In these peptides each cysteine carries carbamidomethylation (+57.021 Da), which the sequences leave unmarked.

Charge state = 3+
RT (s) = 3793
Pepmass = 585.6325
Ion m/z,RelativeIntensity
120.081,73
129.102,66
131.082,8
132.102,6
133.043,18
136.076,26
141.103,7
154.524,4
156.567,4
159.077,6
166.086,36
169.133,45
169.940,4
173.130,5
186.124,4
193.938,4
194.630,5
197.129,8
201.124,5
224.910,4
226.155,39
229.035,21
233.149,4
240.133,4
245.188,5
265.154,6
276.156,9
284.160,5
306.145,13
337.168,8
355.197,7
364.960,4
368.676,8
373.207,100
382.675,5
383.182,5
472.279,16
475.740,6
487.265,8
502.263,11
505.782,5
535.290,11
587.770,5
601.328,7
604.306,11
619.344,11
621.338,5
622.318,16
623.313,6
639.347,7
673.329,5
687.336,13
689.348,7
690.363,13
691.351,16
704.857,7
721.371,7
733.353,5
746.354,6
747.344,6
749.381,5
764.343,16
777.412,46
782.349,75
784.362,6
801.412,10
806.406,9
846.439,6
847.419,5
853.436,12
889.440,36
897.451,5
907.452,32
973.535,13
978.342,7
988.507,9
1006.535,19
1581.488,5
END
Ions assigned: y2+ +KE (276.156) | y3+ +P (373.207) | y4+ +V (472.279) | y5+ +F (619.344) | y7+ +SA (777.412) | y9+ +PV (973.535) | y9++ (487.265) | b5+ (535.290) | b6+ +S (622.318) | b7+ +C (782.349) | y3-H2O+ (355.197) | y5-H2O+ (601.328) | b6-H2O+ (604.306) | b7-H2O+ (764.343) | b7-H2O++ (382.675) | int PVS (284.160) | int SAF (306.145) | int PVSAF (502.263) | F immonium (120.081) | C(cam) immonium (133.043)
Candidates: {"KSFTASCPVSAFVPKE": "99%"}
Elemental formula: C79H123N19O24S
Theoretical neutral mass: 1753.8709 Da
Precursor mass error: +2.7 ppm
Bonds covered: 8 of 15
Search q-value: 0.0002
Protein match: Oxaloacetate tautomerase FAHD1, mitochondrial (FAHD1, Q6P587)
Residues: 120-135
Organism: Homo sapiens
Observed mass: 1753.876 Da
Residues whose order the peaks leave open: K1-A5, P8-V9, S10-A11, K15-E16
Likely co-fragmented peptide: KIGEGTYGTVF, charge 2, m/z 586.30; its peaks: y1+ (166.086) | y2+ (265.154) | y6+ (687.336) | b7+ (749.381) | b8+ (806.406) | b9+ (907.452)

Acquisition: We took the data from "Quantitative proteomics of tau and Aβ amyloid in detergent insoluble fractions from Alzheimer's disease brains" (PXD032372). The material is from Homo sapiens. 1% sarkosyl extraction of frontal cortex, 100,000g pellet, trypsin or Lys-N digestion, stable isotope labelled standards, label-free LC-MS/MS on Orbitrap. Experimental condition: material: frontal cortex; clinical group: Alzheimer's disease. The peptides come from proteins digested with Lys-N. Run on Orbitrap Eclipse, fragmented with HCD.